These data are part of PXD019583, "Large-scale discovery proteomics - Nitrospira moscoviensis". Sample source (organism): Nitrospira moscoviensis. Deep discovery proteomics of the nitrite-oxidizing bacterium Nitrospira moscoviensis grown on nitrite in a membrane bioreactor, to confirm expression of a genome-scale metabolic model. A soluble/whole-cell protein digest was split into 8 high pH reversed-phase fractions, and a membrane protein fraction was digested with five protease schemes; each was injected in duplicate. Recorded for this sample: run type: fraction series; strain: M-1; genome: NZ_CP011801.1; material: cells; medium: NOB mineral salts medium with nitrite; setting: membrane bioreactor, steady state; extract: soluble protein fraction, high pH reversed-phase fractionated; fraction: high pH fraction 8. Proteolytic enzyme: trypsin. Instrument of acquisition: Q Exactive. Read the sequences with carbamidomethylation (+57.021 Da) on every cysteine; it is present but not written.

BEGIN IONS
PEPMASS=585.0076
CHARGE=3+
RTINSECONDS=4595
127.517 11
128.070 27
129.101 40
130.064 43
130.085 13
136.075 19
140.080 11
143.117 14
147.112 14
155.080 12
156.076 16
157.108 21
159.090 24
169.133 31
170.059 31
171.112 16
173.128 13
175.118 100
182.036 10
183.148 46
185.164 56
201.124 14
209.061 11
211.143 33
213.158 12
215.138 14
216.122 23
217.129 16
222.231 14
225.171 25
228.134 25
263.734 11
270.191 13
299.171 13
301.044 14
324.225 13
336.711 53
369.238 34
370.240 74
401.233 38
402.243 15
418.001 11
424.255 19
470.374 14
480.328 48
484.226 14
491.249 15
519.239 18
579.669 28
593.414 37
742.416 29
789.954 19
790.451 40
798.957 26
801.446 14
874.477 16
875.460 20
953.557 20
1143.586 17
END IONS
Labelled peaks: 175.118 -> y(1) +R, 336.711 -> y(5)^2, 801.446 -> y(6) +E, 401.233 -> y(6)^2, 742.416 -> y(12)^2, 798.957 -> y(13)^2 +L, 270.191 -> b(2) +RL, 480.328 -> b(4) +PI, 593.414 -> b(5) +L, 789.954 -> b(13)^2, 157.108 -> y(1)-18, 1143.586 -> y(9)-17, 790.451 -> y(13)-17^2, 324.225 -> int LPI
Match: RLPILPFDELRLDR [secure, 99%]
Modifications: none | Calculated monoisotopic mass: 1752.0046 Da | Cleavages seen: 7 of 13 | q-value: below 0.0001 | From protein: Rhodanese domain-containing protein (NITMOv2_1005, A0A0K2GA36) | Location: 142-155 | Protein's organism: Nitrospira moscoviensis | Precursor neutral mass: 1752.001 Da